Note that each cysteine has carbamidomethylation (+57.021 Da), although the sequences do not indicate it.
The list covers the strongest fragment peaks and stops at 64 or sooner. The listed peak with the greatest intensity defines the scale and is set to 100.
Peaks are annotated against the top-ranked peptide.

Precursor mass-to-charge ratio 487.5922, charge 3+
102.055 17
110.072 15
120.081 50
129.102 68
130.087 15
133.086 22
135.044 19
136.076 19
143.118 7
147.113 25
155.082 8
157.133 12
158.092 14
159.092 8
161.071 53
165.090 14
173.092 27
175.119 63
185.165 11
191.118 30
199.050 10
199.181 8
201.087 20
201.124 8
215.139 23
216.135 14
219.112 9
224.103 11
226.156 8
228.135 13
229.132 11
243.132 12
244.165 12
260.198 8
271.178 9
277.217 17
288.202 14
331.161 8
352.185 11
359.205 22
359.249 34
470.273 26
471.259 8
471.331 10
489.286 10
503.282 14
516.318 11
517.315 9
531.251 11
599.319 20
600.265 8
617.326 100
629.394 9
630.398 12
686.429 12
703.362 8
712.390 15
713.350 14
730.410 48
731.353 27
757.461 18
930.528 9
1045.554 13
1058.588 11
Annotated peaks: 102.055 -> imm. E; 158.092 -> y1-NH3; 173.092 -> a2; 175.119 -> y1; 201.087 -> b2; 271.178 -> y2-NH3; 288.202 -> y2; 331.161 -> internal SKD; 470.273 -> y4-H2O; 471.259 -> y4-NH3; 599.319 -> y5-H2O; 600.265 -> b6-H2O; 617.326 -> y5; 703.362 -> a7; 713.350 -> b7-H2O; 730.410 -> y6; 731.353 -> b7; 930.528 -> y8; 1045.554 -> y9
Ranking: {"AESKDSILEEALR": "99%"}
Modified residues: none; Elemental formula: C61H105N17O24; Calculated mass: 1459.7518 Da; Error: +2.0 ppm; Bond coverage: 7 of 12; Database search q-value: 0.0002; From protein: Carbamoyl phosphate synthase large chain (carB, A0AAI8QGU9); Location: 1011-1023; Species: Helicobacter cinaedi; Measured neutral mass: 1459.755 Da

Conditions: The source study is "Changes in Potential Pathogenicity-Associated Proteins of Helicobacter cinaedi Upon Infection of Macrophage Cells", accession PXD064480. Sampled organism(s): Helicobacter cinaedi CCUG 18818 = ATCC BAA-847. The sample: strain: ATCC BAA-847. The digestion used trypsin. Spectra were acquired on Q Exactive HF.